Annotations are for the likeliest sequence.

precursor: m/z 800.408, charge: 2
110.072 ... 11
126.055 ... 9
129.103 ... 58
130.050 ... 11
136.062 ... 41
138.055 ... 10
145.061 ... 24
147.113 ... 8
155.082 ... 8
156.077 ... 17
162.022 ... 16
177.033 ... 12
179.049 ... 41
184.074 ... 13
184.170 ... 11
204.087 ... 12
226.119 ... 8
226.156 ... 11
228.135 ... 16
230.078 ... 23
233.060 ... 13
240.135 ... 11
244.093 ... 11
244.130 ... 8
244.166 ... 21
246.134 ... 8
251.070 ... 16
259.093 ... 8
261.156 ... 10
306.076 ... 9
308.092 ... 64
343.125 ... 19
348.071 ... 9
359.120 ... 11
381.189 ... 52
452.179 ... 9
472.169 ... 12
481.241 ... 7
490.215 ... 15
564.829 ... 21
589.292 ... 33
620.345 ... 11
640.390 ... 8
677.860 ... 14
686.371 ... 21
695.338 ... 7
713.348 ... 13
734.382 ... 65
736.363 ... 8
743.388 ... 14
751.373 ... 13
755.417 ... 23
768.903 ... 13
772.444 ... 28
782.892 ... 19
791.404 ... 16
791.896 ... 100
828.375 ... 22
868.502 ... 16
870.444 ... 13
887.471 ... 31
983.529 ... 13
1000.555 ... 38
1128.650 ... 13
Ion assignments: y2 at 261.156, y6 at 772.444, y7 at 887.471, y8 at 1000.555, y9 at 1128.650, y9²⁺ at 564.829, y11²⁺ at 686.371, b3 at 343.125, b4 at 472.169, b6 at 713.348, b7 at 828.375, b12²⁺ at 734.382, y2-NH3 at 244.130, y6-NH3 at 755.417, y7-NH3 at 870.444, y8-NH3 at 983.529, y10-H2O²⁺ at 620.345, y11-NH3²⁺ at 677.860, b6-H2O at 695.338, p-H2O²⁺ at 791.404, p-NH3²⁺ at 791.896, internal DNE at 359.120
Suggested sequence: (+42.01)-ADNEKLDNQRLKN
Confidence: 99%
Lower-ranked matches: -
Formula: C65H110N22O25
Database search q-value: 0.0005
Source protein: Importin subunit alpha-3 (Kpna4, O35343)
Protein's organism: Mus musculus
Order taken from the database: A1-D2, N8-L11

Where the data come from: Sample organism: Mus musculus. Conditions of this sample: material: liver; strain: C57BL/KS; genotype: Lepr db/+; health: lean control; time: age 15 weeks. No enzymatic digestion preceded the measurement of these peptides. Note that fragmentation was by HCD.